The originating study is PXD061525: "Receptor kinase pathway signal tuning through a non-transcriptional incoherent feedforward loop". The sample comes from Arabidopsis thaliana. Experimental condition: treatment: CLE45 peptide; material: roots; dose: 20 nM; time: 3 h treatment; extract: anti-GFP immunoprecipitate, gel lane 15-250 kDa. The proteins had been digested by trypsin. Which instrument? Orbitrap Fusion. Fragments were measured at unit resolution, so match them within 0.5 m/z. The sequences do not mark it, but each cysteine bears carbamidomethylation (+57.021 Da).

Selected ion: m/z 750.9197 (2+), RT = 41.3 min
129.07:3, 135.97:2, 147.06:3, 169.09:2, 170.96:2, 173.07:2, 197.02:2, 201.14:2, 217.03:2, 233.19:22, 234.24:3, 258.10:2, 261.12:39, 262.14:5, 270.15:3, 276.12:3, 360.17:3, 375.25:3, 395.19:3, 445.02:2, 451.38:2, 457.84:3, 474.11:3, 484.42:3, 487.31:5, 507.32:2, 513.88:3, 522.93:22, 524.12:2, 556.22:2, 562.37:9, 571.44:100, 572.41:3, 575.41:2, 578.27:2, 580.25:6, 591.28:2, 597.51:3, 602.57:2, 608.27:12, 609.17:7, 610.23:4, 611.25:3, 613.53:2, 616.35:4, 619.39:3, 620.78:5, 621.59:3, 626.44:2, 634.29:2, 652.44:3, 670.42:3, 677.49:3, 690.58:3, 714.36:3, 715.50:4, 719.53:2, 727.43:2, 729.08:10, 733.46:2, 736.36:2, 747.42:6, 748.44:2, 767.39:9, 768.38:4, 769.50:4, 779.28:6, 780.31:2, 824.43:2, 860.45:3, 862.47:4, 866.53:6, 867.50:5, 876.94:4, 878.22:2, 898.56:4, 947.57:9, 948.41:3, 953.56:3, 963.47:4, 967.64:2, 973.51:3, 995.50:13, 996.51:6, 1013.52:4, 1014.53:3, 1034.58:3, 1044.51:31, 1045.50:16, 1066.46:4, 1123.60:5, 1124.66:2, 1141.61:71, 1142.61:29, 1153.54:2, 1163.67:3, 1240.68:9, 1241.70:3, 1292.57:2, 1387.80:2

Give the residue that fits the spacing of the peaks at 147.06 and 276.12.
Observed 129.06, residue mass 129.04, matched to glutamate (E).

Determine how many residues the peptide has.
The peptide has 13 residues.

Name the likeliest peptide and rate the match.
IFVPPSIKEDVEK
Confidence in the match: almost certain
Also possible: n/a

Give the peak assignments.
- y10(2+), 571.44
- y10, 1141.61
- b2, 261.12
- y9, 1044.51
- y10+i, 1142.61
- a2, 233.19
- y9(2+), 522.93
- y9+i, 1045.50
- y11, 1240.68
- y8, 947.57
- y10-H2O(2+), 562.37
- y6, 747.42
- y10-H2O, 1123.60
- y7, 860.45
- b3, 360.17
- y1, 147.06
- y5, 619.39
- y8+i, 948.41
- y3, 375.25
- y11+i, 1241.70
- y1-H2O, 129.07
- y2, 276.12
- y12, 1387.80
- b7-H2O, 736.36
- y6+i, 748.44
- y2-H2O, 258.10

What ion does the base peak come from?
The ion y10(2+) gives the peak at m/z 571.44; it corresponds to the last 10 residues (PPSIKEDVEK), charge 2+.

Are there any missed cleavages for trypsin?
1: after K8.

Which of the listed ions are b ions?
b2 and b3.